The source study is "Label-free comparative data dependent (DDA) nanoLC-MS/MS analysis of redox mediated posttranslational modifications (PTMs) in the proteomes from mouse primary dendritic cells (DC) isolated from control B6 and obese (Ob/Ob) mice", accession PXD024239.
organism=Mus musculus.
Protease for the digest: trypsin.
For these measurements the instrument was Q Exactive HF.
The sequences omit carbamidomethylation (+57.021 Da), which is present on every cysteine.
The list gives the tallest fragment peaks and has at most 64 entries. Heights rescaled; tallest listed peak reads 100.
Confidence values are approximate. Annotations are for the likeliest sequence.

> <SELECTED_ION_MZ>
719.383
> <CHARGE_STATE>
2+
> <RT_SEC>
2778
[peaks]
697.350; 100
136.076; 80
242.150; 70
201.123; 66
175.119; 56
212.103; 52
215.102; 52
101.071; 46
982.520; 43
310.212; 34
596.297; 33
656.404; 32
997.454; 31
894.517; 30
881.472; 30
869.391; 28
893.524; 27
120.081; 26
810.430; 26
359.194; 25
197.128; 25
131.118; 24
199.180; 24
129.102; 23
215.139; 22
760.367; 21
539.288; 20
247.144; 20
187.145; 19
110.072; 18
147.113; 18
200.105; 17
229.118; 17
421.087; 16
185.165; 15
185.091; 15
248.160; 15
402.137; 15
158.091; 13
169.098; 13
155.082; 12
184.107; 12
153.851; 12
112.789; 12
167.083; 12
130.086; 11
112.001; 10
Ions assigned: 697.35 = y(6), 136.08 = Imm-Y, 215.10 = b(2), 101.07 = Imm-Q, 982.52 = y(9), 596.30 = y(5), 881.47 = y(8), 810.43 = y(7), 359.19 = y(3)-17, 129.10 = y(1)-18, 539.29 = y(4), 147.11 = y(1), 248.16 = y(2), 130.09 = y(1)-17
Peptide matches: {"VDLQTALTGYQTK": 0.99}
Elemental formula: C63H104N16O22
Theoretical neutral mass: 1436.7511 Da
Share of listed intensity explained: 39%
Bonds covered: 9 of 12
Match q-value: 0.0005
Measured neutral mass: 1436.751 Da
Specificity: one end was not made by the enzyme
Order not shown by the fragments: V1-D2, L3-Q4, Y10-Q11